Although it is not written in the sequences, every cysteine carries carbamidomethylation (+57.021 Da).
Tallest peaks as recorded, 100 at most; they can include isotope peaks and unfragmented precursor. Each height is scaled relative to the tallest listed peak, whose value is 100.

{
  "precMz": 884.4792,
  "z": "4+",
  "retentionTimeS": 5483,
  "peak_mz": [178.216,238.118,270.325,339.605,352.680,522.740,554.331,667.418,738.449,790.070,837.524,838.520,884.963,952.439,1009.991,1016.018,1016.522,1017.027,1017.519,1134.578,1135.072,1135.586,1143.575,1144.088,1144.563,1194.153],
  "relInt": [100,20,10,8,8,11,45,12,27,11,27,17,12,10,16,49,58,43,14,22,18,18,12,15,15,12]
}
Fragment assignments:
- y6, 554.331
- y7, 667.418
- y8, 738.449
- y9, 837.524
- b17(2+), 1016.018
- b17(2+)+i, 1016.522
- b17(2+)+2i, 1017.027
- b20-H2O(2+), 1134.578
- b20-H2O(2+)+i, 1135.072
- b20(2+), 1143.575
Putative peptide: YIK(gg)QTSAILQQHYGGDIPASVAELVALPGVGPK, weak
Precursor neutral mass: 3533.888 Da

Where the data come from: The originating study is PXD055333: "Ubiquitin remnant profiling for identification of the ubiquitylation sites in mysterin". The sample was obtained from Homo sapiens. Sample conditions: strain: HEK293T; material: cells; genotype: mysterin RING finger mutant (H4014N) overexpression; extract: K-ε-GG ubiquitin remnant peptide enrichment. Protein digestion was performed with trypsin. Spectra from Orbitrap Fusion Lumos, fragmentation method HCD.